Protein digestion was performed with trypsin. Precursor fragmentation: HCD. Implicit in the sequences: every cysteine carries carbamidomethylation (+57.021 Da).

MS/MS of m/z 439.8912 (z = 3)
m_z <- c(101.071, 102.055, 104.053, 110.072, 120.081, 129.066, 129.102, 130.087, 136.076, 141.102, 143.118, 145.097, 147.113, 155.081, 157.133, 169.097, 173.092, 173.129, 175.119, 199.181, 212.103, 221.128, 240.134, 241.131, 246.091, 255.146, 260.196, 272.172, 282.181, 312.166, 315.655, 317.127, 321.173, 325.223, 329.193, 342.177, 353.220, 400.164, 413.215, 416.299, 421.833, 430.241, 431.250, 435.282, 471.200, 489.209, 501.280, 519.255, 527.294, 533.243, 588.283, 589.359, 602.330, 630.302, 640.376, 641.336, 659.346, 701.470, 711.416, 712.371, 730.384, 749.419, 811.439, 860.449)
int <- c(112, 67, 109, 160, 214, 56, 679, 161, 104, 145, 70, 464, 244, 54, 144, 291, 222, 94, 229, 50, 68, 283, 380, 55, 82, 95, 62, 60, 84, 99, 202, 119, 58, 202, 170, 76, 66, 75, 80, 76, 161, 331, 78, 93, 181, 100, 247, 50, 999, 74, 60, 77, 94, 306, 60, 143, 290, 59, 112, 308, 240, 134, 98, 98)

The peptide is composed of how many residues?
It contains 15 residues.

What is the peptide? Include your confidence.
TAGGMAVAGTATGPR [0.99]

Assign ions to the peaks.
175.119 is y1, 272.172 is y2, 329.193 is y3, 430.241 is y4, 501.280 is y5, 602.330 is y6, 659.346 is y7, 730.384 is y8, 173.092 is b2, 489.209 is b6, 588.283 is b7, 255.146 is y2-NH3, 312.166 is y3-NH3, 413.215 is y4-NH3, 641.336 is y7-H2O, 321.173 is y7-H2O++, 712.371 is y8-H2O, 811.439 is y9-H2O, 155.081 is b2-H2O, 212.103 is b3-H2O, 400.164 is b5-H2O, 471.200 is b6-H2O, 145.097 is a2, 246.091 is int(GGM), 317.127 is int(AGGM), 104.053 is immonium M